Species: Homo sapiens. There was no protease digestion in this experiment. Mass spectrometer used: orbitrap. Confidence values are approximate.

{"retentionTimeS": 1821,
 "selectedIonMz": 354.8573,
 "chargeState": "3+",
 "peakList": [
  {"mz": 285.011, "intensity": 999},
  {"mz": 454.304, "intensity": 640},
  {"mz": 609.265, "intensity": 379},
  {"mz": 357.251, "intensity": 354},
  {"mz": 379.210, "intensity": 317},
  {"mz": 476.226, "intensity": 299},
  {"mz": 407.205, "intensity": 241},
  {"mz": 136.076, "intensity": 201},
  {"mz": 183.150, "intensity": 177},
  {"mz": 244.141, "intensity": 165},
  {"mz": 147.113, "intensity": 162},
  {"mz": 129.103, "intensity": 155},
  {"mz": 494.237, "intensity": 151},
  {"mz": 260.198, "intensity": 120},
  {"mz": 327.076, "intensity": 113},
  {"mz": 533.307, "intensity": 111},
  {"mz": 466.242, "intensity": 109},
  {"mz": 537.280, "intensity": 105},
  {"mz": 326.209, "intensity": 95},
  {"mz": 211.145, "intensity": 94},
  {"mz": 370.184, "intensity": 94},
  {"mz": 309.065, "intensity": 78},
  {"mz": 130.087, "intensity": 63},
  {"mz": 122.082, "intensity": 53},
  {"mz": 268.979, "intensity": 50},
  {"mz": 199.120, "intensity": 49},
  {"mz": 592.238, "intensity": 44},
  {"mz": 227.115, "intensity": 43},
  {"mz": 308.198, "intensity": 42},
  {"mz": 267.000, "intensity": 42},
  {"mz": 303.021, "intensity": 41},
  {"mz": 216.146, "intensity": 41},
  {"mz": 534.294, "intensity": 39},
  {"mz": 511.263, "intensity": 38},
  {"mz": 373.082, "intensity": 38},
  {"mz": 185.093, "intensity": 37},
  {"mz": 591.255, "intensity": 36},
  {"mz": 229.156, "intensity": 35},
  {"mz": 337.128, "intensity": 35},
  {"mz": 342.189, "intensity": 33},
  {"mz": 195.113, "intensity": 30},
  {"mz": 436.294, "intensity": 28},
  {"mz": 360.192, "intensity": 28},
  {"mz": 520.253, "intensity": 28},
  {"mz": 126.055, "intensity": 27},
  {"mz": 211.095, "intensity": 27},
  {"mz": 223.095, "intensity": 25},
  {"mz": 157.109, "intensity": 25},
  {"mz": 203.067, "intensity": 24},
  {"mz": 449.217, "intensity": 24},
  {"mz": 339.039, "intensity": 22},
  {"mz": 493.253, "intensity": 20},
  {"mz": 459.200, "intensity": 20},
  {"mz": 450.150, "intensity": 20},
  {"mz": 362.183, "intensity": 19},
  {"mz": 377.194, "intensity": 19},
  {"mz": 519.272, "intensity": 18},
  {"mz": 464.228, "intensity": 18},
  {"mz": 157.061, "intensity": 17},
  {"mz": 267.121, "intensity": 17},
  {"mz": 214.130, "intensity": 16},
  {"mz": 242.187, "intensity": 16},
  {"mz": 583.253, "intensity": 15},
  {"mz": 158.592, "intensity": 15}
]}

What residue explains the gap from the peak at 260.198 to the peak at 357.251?
For a gap of 97.053, the match is proline (P), with residue mass 97.053.

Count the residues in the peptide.
Length: 9 residues.

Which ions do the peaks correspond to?
147.113: y1, 260.198: y2, 357.251: y3, 454.304: y4, 244.141: b2, 407.205: b3, 494.237: b4, 609.265: b5, 129.103: y1-H2O, 130.087: y1-NH3, 242.187: y2-H2O, 436.294: y4-H2O, 227.115: b2-NH3, 476.226: b4-H2O, 591.255: b5-H2O, 592.238: b5-NH3, 216.146: a2, 379.210: a3, 466.242: a4, 183.150: PL-CO internal, 195.113: PP internal, 203.067: SD internal, 211.145: PL internal, 308.198: PPL internal, 136.076: Y immonium

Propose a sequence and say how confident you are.
RSYSDPPLK, high

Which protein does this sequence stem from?
Heterogeneous nuclear ribonucleoprotein F (HNRNPF, P52597), residues 192 to 200.

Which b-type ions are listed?
b2, b3, b4 and b5.

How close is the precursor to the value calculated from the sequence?
The error is -0.5 ppm, given a calculated m/z of 354.8575.